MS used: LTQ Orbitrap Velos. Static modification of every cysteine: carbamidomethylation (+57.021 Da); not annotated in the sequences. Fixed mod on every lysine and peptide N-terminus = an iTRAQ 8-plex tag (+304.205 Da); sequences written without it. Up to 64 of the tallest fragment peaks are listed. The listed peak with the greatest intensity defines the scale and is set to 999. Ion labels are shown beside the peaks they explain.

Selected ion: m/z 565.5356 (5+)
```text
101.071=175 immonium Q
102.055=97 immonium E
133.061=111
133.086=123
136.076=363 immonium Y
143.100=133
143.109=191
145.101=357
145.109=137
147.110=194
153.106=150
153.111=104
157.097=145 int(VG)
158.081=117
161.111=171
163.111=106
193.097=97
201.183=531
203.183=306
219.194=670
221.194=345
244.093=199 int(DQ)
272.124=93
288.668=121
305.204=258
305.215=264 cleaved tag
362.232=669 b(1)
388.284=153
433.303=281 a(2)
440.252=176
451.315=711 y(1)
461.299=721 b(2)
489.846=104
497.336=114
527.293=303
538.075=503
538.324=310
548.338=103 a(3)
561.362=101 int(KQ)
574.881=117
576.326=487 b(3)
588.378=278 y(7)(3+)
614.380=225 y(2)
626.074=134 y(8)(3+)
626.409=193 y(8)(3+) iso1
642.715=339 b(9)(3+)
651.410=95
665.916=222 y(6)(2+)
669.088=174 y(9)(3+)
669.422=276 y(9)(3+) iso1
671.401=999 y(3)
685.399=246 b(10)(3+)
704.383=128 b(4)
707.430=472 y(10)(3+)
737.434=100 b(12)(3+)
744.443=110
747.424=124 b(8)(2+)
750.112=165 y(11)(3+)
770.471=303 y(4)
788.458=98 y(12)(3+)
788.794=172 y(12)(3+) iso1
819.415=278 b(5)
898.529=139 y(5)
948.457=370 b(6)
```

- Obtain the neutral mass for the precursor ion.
  That works out to 2822.642 Da: (m/z − 1.00728) × 5.

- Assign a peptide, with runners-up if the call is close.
  GVDQDELKKQVGYK - confident